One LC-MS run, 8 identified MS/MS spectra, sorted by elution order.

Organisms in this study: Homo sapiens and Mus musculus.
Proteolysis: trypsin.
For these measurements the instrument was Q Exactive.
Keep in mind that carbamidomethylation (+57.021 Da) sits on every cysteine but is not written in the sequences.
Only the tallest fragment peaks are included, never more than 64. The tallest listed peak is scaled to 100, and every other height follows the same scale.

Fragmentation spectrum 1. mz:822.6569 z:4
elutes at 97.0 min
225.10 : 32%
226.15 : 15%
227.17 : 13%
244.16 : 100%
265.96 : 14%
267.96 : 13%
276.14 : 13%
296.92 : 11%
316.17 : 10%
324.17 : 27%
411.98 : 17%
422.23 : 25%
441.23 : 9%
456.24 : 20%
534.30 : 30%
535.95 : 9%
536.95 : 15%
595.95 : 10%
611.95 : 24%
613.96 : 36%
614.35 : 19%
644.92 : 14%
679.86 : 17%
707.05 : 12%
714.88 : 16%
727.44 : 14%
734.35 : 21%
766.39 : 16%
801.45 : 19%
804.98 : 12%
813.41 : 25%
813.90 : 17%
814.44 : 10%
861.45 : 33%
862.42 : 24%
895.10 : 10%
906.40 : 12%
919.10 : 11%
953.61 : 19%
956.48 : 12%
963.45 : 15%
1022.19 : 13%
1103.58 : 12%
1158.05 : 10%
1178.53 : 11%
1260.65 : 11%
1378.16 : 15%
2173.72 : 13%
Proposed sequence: HSVPLPTELSSEAKTKSESTSGATQFMPDPK [highly likely, 90%]
Modified residues: none; Monoisotopic mass: 3286.6027 Da; Explained intensity: 37%; Protein's organism: Homo sapiens
Peak annotations:
225.10 : 32% (b2+)
226.15 : 15% (y2-H2O+)
227.17 : 13% (?)
244.16 : 100% (y2+)
265.96 : 14% (?)
267.96 : 13% (?)
276.14 : 13% (?)
296.92 : 11% (?)
316.17 : 10% (?)
324.17 : 27% (b3+)
411.98 : 17% (?)
422.23 : 25% (b8-H2O++)
441.23 : 9% (?)
456.24 : 20% (y4+)
534.30 : 30% (b5+)
535.95 : 9% (?)
536.95 : 15% (?)
595.95 : 10% (?)
611.95 : 24% (?)
613.96 : 36% (?)
614.35 : 19% (?)
644.92 : 14% (?)
679.86 : 17% (?)
707.05 : 12% (?)
714.88 : 16% (?)
727.44 : 14% (?)
734.35 : 21% (y6+)
766.39 : 16% (?)
801.45 : 19% (?)
804.98 : 12% (?)
813.41 : 25% (?)
813.90 : 17% (?)
814.44 : 10% (?)
861.45 : 33% (b8+)
862.42 : 24% (y7+)
895.10 : 10% (?)
906.40 : 12% (?)
919.10 : 11% (?)
953.61 : 19% (?)
956.48 : 12% (?)
963.45 : 15% (?)
1022.19 : 13% (?)
1103.58 : 12% (?)
1158.05 : 10% (?)
1178.53 : 11% (?)
1260.65 : 11% (?)
1378.16 : 15% (?)
2173.72 : 13% (?)

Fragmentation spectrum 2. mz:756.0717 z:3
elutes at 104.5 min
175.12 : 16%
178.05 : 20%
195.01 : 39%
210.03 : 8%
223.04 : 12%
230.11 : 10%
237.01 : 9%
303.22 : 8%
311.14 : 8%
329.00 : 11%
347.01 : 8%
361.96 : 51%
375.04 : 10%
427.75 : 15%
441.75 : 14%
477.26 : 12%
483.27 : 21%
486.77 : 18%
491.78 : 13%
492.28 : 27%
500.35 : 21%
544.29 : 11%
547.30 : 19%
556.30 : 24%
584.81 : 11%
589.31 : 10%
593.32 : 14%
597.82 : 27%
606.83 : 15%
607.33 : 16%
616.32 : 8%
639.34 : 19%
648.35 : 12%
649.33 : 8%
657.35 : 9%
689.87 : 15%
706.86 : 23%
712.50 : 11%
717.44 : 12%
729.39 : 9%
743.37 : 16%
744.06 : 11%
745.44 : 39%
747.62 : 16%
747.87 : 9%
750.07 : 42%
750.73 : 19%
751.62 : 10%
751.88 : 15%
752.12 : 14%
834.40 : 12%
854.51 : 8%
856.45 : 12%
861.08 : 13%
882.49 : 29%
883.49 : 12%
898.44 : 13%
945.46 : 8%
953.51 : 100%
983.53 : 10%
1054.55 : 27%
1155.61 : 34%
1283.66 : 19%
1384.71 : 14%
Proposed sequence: IRLQAYHTQTTPLIEYYR [almost certain, 99%]
Modified residues: none; Monoisotopic mass: 2265.1906 Da; Explained intensity: 53%; Protein's organism: Homo sapiens
Peak annotations:
175.12 : 16% (y1+)
178.05 : 20% (?)
195.01 : 39% (?)
210.03 : 8% (?)
223.04 : 12% (?)
230.11 : 10% (internal-TQ)
237.01 : 9% (?)
303.22 : 8% (?)
311.14 : 8% (?)
329.00 : 11% (?)
347.01 : 8% (?)
361.96 : 51% (?)
375.04 : 10% (?)
427.75 : 15% (?)
441.75 : 14% (b7++)
477.26 : 12% (y7++)
483.27 : 21% (b8-H2O++)
486.77 : 18% (?)
491.78 : 13% (?)
492.28 : 27% (b8++)
500.35 : 21% (?)
544.29 : 11% (?)
547.30 : 19% (b9-H2O++)
556.30 : 24% (b9++)
584.81 : 11% (?)
589.31 : 10% (?)
593.32 : 14% (?)
597.82 : 27% (b10-H2O++)
606.83 : 15% (b10++)
607.33 : 16% (b10++ 13C)
616.32 : 8% (?)
639.34 : 19% (?)
648.35 : 12% (b11-H2O++)
649.33 : 8% (?)
657.35 : 9% (b11++)
689.87 : 15% (?)
706.86 : 23% (?)
712.50 : 11% (?)
717.44 : 12% (a6+)
729.39 : 9% (?)
743.37 : 16% (y5+)
744.06 : 11% (?)
745.44 : 39% (b6+)
747.62 : 16% (?)
747.87 : 9% (?)
750.07 : 42% (precursor-H2O+++)
750.73 : 19% (?)
751.62 : 10% (?)
751.88 : 15% (?)
752.12 : 14% (?)
834.40 : 12% (y13-NH3++)
854.51 : 8% (?)
856.45 : 12% (y6+)
861.08 : 13% (?)
882.49 : 29% (b7+)
883.49 : 12% (b15++)
898.44 : 13% (?)
945.46 : 8% (?)
953.51 : 100% (y7+)
983.53 : 10% (b8+)
1054.55 : 27% (y8+)
1155.61 : 34% (y9+)
1283.66 : 19% (y10+)
1384.71 : 14% (y11+)

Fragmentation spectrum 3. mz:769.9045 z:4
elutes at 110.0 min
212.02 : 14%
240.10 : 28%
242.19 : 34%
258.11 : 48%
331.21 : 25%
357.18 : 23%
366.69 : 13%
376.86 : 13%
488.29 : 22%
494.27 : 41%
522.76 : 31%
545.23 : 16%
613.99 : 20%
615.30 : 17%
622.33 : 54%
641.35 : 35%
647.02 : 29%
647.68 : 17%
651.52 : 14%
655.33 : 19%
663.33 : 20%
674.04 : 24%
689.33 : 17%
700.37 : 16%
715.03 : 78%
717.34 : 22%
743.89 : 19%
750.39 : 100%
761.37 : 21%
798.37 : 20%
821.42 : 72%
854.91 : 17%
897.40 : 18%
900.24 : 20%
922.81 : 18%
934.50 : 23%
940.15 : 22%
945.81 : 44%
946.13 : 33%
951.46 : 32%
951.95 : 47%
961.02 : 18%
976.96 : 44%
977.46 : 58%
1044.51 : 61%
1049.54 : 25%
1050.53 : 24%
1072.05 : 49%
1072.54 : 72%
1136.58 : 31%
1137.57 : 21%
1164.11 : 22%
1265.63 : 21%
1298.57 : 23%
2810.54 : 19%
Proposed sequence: LKAEGSEIRLAKVDATEESDLAQQYGVR [highly likely, 90%]
Modified residues: none; Monoisotopic mass: 3075.5837 Da; Explained intensity: 41%
Peak annotations:
212.02 : 14% (?)
240.10 : 28% (internal-AEG-H2O)
242.19 : 34% (b2+)
258.11 : 48% (internal-AEG)
331.21 : 25% (y3+)
357.18 : 23% (?)
366.69 : 13% (?)
376.86 : 13% (?)
488.29 : 22% (?)
494.27 : 41% (y4+)
522.76 : 31% (?)
545.23 : 16% (?)
613.99 : 20% (?)
615.30 : 17% (?)
622.33 : 54% (y5+)
641.35 : 35% (?)
647.02 : 29% (?)
647.68 : 17% (b18+++)
651.52 : 14% (?)
655.33 : 19% (?)
663.33 : 20% (?)
674.04 : 24% (?)
689.33 : 17% (?)
700.37 : 16% (?)
715.03 : 78% (b20+++)
717.34 : 22% (?)
743.89 : 19% (?)
750.39 : 100% (y6+)
761.37 : 21% (?)
798.37 : 20% (?)
821.42 : 72% (y7+)
854.91 : 17% (?)
897.40 : 18% (?)
900.24 : 20% (?)
922.81 : 18% (?)
934.50 : 23% (y8+)
940.15 : 22% (?)
945.81 : 44% (y26+++)
946.13 : 33% (?)
951.46 : 32% (?)
951.95 : 47% (?)
961.02 : 18% (?)
976.96 : 44% (?)
977.46 : 58% (?)
1044.51 : 61% (?)
1049.54 : 25% (y9+)
1050.53 : 24% (?)
1072.05 : 49% (b20++)
1072.54 : 72% (?)
1136.58 : 31% (y10+)
1137.57 : 21% (?)
1164.11 : 22% (b22++)
1265.63 : 21% (?)
1298.57 : 23% (?)
2810.54 : 19% (?)

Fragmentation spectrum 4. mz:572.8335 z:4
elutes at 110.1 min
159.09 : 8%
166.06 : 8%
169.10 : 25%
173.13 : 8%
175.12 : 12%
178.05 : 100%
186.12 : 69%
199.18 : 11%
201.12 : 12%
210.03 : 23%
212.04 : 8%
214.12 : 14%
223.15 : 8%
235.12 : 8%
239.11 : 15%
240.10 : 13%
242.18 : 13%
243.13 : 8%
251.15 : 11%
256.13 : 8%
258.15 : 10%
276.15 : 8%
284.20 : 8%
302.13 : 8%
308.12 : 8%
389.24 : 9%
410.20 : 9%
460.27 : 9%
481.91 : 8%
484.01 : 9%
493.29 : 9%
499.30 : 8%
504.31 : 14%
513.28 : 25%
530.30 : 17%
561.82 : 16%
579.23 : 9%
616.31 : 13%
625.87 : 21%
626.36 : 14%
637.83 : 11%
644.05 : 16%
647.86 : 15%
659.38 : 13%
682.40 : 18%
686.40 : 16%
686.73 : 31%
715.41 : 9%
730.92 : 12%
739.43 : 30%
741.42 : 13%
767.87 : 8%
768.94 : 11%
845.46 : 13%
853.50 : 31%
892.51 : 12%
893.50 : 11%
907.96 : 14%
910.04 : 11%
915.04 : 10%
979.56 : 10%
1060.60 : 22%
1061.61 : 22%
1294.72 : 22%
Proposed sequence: NVQQIGILKPHPAYVQLLEK [highly likely, 90%]
Modified residues: none; Monoisotopic mass: 2287.3052 Da; Explained intensity: 25%; Protein's organism: Homo sapiens
Peak annotations:
159.09 : 8% (?)
166.06 : 8% (?)
169.10 : 25% (?)
173.13 : 8% (?)
175.12 : 12% (?)
178.05 : 100% (?)
186.12 : 69% (a2+)
199.18 : 11% (?)
201.12 : 12% (?)
210.03 : 23% (?)
212.04 : 8% (?)
214.12 : 14% (b2+)
223.15 : 8% (?)
235.12 : 8% (?)
239.11 : 15% (?)
240.10 : 13% (?)
242.18 : 13% (?)
243.13 : 8% (?)
251.15 : 11% (?)
256.13 : 8% (?)
258.15 : 10% (y2-H2O+)
276.15 : 8% (y2+)
284.20 : 8% (internal-IGI)
302.13 : 8% (?)
308.12 : 8% (?)
389.24 : 9% (y3+)
410.20 : 9% (?)
460.27 : 9% (?)
481.91 : 8% (?)
484.01 : 9% (?)
493.29 : 9% (?)
499.30 : 8% (?)
504.31 : 14% (?)
513.28 : 25% (?)
530.30 : 17% (?)
561.82 : 16% (?)
579.23 : 9% (?)
616.31 : 13% (?)
625.87 : 21% (?)
626.36 : 14% (?)
637.83 : 11% (?)
644.05 : 16% (?)
647.86 : 15% (y11++)
659.38 : 13% (?)
682.40 : 18% (?)
686.40 : 16% (?)
686.73 : 31% (?)
715.41 : 9% (?)
730.92 : 12% (?)
739.43 : 30% (?)
741.42 : 13% (?)
767.87 : 8% (?)
768.94 : 11% (?)
845.46 : 13% (?)
853.50 : 31% (y15++)
892.51 : 12% (y7+)
893.50 : 11% (?)
907.96 : 14% (?)
910.04 : 11% (y16++)
915.04 : 10% (?)
979.56 : 10% (?)
1060.60 : 22% (y9+)
1061.61 : 22% (y9+ 13C)
1294.72 : 22% (y11+)

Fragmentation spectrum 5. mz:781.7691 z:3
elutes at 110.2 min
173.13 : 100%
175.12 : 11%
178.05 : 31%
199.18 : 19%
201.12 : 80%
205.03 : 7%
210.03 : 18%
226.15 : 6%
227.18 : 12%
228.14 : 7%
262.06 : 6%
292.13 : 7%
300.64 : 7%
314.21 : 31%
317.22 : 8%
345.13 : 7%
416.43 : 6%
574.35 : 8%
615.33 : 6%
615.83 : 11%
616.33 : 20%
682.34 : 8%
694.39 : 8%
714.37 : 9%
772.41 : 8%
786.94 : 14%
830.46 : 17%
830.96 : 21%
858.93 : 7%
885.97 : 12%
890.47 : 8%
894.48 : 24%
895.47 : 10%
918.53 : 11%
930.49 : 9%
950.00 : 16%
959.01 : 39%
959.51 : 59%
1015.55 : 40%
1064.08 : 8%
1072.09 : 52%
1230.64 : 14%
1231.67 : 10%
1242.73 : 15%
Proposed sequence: TVIIEQSWGSPKVTKDGVTVAK [highly likely, 90%]
Modified residues: none; Monoisotopic mass: 2342.2846 Da; Explained intensity: 71%
Peak annotations:
173.13 : 100% (a2+)
175.12 : 11% (?)
178.05 : 31% (?)
199.18 : 19% (internal-II-CO)
201.12 : 80% (b2+)
205.03 : 7% (?)
210.03 : 18% (?)
226.15 : 6% (internal-PK)
227.18 : 12% (internal-II)
228.14 : 7% (?)
262.06 : 6% (?)
292.13 : 7% (?)
300.64 : 7% (?)
314.21 : 31% (b3+)
317.22 : 8% (y3+)
345.13 : 7% (?)
416.43 : 6% (?)
574.35 : 8% (y6+)
615.33 : 6% (?)
615.83 : 11% (?)
616.33 : 20% (?)
682.34 : 8% (?)
694.39 : 8% (?)
714.37 : 9% (?)
772.41 : 8% (?)
786.94 : 14% (y15++)
830.46 : 17% (y16++)
830.96 : 21% (y16++ 13C)
858.93 : 7% (?)
885.97 : 12% (y17-NH3++)
890.47 : 8% (?)
894.48 : 24% (y17++)
895.47 : 10% (?)
918.53 : 11% (y9+)
930.49 : 9% (?)
950.00 : 16% (y18-H2O++)
959.01 : 39% (y18++)
959.51 : 59% (y18++ 13C)
1015.55 : 40% (y19++)
1064.08 : 8% (?)
1072.09 : 52% (y20++)
1230.64 : 14% (?)
1231.67 : 10% (?)
1242.73 : 15% (y12+)

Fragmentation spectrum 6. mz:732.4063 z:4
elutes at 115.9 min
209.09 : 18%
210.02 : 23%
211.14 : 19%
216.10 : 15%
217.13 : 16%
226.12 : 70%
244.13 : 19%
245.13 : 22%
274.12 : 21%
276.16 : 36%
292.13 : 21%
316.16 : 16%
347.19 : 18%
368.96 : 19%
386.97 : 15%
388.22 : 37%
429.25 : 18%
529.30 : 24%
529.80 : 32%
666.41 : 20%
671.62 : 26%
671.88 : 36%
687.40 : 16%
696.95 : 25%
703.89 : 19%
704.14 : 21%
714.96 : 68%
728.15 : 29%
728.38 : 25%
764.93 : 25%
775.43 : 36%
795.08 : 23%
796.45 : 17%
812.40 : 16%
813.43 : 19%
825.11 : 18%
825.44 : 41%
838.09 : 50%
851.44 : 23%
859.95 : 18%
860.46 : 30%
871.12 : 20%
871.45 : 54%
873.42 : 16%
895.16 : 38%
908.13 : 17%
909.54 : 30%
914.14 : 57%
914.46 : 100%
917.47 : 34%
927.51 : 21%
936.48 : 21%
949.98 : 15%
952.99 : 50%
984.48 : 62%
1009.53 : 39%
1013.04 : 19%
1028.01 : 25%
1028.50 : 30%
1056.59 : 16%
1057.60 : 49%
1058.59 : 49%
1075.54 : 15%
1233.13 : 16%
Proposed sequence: DKPLKDVIIADCGKIEVEKPFAIAKE [highly likely, 90%]
Modified residues: only the fixed ones; Monoisotopic mass: 2925.5885 Da; Explained intensity: 37%; Protein's organism: Homo sapiens
Peak annotations:
209.09 : 18% (?)
210.02 : 23% (?)
211.14 : 19% (?)
216.10 : 15% (?)
217.13 : 16% (?)
226.12 : 70% (b2-H2O+)
244.13 : 19% (b2+)
245.13 : 22% (?)
274.12 : 21% (?)
276.16 : 36% (y2+)
292.13 : 21% (?)
316.16 : 16% (?)
347.19 : 18% (y3+)
368.96 : 19% (?)
386.97 : 15% (?)
388.22 : 37% (y7++)
429.25 : 18% (internal-PFAI)
529.30 : 24% (?)
529.80 : 32% (?)
666.41 : 20% (?)
671.62 : 26% (y24++++)
671.88 : 36% (y24++++ 13C)
687.40 : 16% (y12++)
696.95 : 25% (?)
703.89 : 19% (?)
704.14 : 21% (?)
714.96 : 68% (?)
728.15 : 29% (precursor-NH3++++)
728.38 : 25% (?)
764.93 : 25% (?)
775.43 : 36% (y7+)
795.08 : 23% (?)
796.45 : 17% (b7+)
812.40 : 16% (?)
813.43 : 19% (?)
825.11 : 18% (y22+++)
825.44 : 41% (b15-NH3++)
838.09 : 50% (?)
851.44 : 23% (y15-NH3++)
859.95 : 18% (y15++)
860.46 : 30% (y15++ 13C)
871.12 : 20% (?)
871.45 : 54% (?)
873.42 : 16% (?)
895.16 : 38% (y24+++)
908.13 : 17% (?)
909.54 : 30% (b8+)
914.14 : 57% (?)
914.46 : 100% (?)
917.47 : 34% (y16++)
927.51 : 21% (?)
936.48 : 21% (?)
949.98 : 15% (?)
952.99 : 50% (y17++)
984.48 : 62% (?)
1009.53 : 39% (y18++)
1013.04 : 19% (?)
1028.01 : 25% (?)
1028.50 : 30% (?)
1056.59 : 16% (?)
1057.60 : 49% (?)
1058.59 : 49% (?)
1075.54 : 15% (?)
1233.13 : 16% (?)

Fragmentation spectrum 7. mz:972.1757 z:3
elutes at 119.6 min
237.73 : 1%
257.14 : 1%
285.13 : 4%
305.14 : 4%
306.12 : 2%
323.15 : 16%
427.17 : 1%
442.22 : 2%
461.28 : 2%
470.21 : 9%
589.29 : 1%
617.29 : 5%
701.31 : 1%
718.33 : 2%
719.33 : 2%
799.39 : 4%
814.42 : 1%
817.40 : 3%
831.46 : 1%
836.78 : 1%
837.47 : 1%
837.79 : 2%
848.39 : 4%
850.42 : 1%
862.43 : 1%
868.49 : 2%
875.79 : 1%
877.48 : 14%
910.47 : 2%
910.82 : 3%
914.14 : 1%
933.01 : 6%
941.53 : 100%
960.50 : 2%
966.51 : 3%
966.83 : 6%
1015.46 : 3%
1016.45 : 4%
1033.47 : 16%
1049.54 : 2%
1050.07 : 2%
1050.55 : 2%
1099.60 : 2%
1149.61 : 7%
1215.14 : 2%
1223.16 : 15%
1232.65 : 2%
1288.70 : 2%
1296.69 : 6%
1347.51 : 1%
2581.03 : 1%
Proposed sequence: ANHFFTVTDPRNILLTNEQLESARK [highly likely, 90%]
Modified residues: none; Monoisotopic mass: 2913.5097 Da; Explained intensity: 78%; Protein's organism: Homo sapiens
Peak annotations:
237.73 : 1% (?)
257.14 : 1% (internal-HF-CO)
285.13 : 4% (internal-HF)
305.14 : 4% (b3-H2O+)
306.12 : 2% (b3-NH3+)
323.15 : 16% (b3+)
427.17 : 1% (?)
442.22 : 2% (a4+)
461.28 : 2% (y4+)
470.21 : 9% (b4+)
589.29 : 1% (a5+)
617.29 : 5% (b5+)
701.31 : 1% (b6-NH3+)
718.33 : 2% (b6+)
719.33 : 2% (?)
799.39 : 4% (b7-H2O+)
814.42 : 1% (?)
817.40 : 3% (b7+)
831.46 : 1% (y7+)
836.78 : 1% (?)
837.47 : 1% (?)
837.79 : 2% (?)
848.39 : 4% (?)
850.42 : 1% (?)
862.43 : 1% (?)
868.49 : 2% (?)
875.79 : 1% (?)
877.48 : 14% (?)
910.47 : 2% (?)
910.82 : 3% (?)
914.14 : 1% (?)
933.01 : 6% (y16-NH3++)
941.53 : 100% (y16++)
960.50 : 2% (y8+)
966.51 : 3% (precursor-NH3+++)
966.83 : 6% (?)
1015.46 : 3% (b9-H2O+)
1016.45 : 4% (b9-NH3+)
1033.47 : 16% (b9+)
1049.54 : 2% (?)
1050.07 : 2% (?)
1050.55 : 2% (?)
1099.60 : 2% (?)
1149.61 : 7% (y20++)
1215.14 : 2% (?)
1223.16 : 15% (y21++)
1232.65 : 2% (?)
1288.70 : 2% (y11+)
1296.69 : 6% (y22++)
1347.51 : 1% (?)
2581.03 : 1% (?)

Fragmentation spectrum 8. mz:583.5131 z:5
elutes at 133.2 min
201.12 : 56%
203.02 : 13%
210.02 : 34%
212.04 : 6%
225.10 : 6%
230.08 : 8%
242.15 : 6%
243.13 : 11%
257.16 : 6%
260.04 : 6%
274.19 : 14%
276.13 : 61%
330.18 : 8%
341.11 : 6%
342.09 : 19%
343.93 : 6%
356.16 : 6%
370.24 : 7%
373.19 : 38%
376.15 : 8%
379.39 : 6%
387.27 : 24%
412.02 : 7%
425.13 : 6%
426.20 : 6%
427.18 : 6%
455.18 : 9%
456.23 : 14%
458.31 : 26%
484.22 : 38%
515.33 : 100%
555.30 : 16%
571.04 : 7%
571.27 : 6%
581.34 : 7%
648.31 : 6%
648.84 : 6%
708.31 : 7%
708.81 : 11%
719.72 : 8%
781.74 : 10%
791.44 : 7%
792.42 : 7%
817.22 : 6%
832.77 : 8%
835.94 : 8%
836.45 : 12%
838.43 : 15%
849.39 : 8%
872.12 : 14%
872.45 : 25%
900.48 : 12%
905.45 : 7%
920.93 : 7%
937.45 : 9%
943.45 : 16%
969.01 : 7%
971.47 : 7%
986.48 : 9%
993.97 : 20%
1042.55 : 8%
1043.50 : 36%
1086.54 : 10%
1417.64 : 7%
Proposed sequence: TVVTGIEMFHKSLERAEAGDNLGALVR [highly likely, 90%]
Modified residues: none; Monoisotopic mass: 2912.5178 Da; Explained intensity: 39%
Peak annotations:
201.12 : 56% (b2+)
203.02 : 13% (?)
210.02 : 34% (?)
212.04 : 6% (?)
225.10 : 6% (?)
230.08 : 8% (?)
242.15 : 6% (internal-LGA)
243.13 : 11% (?)
257.16 : 6% (y2-NH3+)
260.04 : 6% (?)
274.19 : 14% (y2+)
276.13 : 61% (?)
330.18 : 8% (?)
341.11 : 6% (?)
342.09 : 19% (?)
343.93 : 6% (?)
356.16 : 6% (?)
370.24 : 7% (y3-NH3+)
373.19 : 38% (?)
376.15 : 8% (?)
379.39 : 6% (?)
387.27 : 24% (y3+)
412.02 : 7% (?)
425.13 : 6% (?)
426.20 : 6% (?)
427.18 : 6% (?)
455.18 : 9% (?)
456.23 : 14% (?)
458.31 : 26% (y4+)
484.22 : 38% (?)
515.33 : 100% (y5+)
555.30 : 16% (?)
571.04 : 7% (?)
571.27 : 6% (?)
581.34 : 7% (?)
648.31 : 6% (?)
648.84 : 6% (?)
708.31 : 7% (?)
708.81 : 11% (?)
719.72 : 8% (?)
781.74 : 10% (y21+++)
791.44 : 7% (?)
792.42 : 7% (y15++)
817.22 : 6% (?)
832.77 : 8% (?)
835.94 : 8% (y16++)
836.45 : 12% (y16++ 13C)
838.43 : 15% (y23+++)
849.39 : 8% (?)
872.12 : 14% (y24+++)
872.45 : 25% (y24+++ 13C)
900.48 : 12% (b16++)
905.45 : 7% (?)
920.93 : 7% (?)
937.45 : 9% (?)
943.45 : 16% (?)
969.01 : 7% (?)
971.47 : 7% (?)
986.48 : 9% (?)
993.97 : 20% (?)
1042.55 : 8% (?)
1043.50 : 36% (?)
1086.54 : 10% (b20++)
1417.64 : 7% (?)